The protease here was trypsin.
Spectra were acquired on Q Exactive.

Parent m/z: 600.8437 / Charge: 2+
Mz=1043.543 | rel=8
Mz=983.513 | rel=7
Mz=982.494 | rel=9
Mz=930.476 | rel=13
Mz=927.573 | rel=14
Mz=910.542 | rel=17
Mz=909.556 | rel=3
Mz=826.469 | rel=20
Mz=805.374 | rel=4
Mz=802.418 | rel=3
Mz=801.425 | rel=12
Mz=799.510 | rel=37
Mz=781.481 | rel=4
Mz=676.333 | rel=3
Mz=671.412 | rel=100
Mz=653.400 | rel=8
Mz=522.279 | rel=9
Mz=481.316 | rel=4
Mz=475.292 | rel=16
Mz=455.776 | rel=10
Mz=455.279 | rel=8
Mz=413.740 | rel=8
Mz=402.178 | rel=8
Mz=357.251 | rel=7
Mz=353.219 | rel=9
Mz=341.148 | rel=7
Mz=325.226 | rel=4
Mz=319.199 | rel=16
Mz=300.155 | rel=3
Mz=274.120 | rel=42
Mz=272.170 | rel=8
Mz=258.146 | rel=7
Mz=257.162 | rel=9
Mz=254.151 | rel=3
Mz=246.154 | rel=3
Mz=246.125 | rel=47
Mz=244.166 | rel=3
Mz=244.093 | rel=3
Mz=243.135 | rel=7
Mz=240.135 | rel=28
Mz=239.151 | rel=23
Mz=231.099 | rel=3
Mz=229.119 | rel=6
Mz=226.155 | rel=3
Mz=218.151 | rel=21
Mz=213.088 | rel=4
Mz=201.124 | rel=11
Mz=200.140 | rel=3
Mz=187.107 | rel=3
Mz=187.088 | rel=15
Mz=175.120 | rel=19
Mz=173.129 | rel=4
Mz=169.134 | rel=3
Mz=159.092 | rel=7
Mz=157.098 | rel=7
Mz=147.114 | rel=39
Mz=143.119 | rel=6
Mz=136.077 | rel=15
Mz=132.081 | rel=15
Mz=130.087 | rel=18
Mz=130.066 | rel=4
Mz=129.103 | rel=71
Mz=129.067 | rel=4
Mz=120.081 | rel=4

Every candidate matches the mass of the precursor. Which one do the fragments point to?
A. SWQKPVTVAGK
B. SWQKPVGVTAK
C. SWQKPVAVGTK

B, which is SWQKPVGVTAK.

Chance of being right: 99%
Fragment annotation: {"y7": 671.41, "y1-H2O": 129.10, "a2": 246.13, "b2": 274.12, "y1": 147.11, "y8": 799.51, "int GVT-H2O": 240.14, "y2": 218.15, "y1-NH3": 130.09, "y9-NH3": 910.54, "y3": 319.20, "y5": 475.29, "y9": 927.57, "y2-NH3": 201.12, "y9-NH3++": 455.78, "int QK": 257.16, "int PVGV": 353.22, "b3": 402.18, "y7-H2O": 653.40, "y9-H2O++": 455.28, "int VG": 157.10, "int GVT": 258.15, "imm W": 159.09, "int KPV": 325.23, "y9-H2O": 909.56, "y2-H2O": 200.14, "int KP": 226.16, "int PVG": 254.15}